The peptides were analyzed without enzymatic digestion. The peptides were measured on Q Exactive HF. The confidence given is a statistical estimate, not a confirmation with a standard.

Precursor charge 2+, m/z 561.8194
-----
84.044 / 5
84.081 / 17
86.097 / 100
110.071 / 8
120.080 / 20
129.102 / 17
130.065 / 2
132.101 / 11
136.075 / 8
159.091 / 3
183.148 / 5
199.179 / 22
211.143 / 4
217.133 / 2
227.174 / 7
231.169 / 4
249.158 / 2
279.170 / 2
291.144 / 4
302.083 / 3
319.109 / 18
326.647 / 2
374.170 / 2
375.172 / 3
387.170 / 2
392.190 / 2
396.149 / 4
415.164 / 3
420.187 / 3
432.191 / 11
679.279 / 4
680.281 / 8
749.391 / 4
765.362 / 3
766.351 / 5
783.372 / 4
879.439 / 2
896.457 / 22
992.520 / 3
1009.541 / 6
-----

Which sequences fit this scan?
ILFAREFNL (99%)

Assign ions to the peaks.
86.097 is L/I immonium, 199.179 is a2, 896.457 is y7, 120.080 is F immonium, 132.101 is y1, 227.174 is b2, 1009.541 is y8, 84.044 is E-18 immonium, 749.391 is y6, 992.520 is y8-17, 879.439 is y7-17

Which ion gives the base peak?
The annotation at m/z 86.097 is L/I immonium, which stands for the immonium ion of leucine or isoleucine.

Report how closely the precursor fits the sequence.
m/z (calc) = 561.8189; error = +0.8 ppm.

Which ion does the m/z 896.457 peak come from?
m/z 896.457 is due to y7, that is, the last 7 residues (FAREFNL), charge 1+.

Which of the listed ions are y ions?
y1, y6, y7 and y8.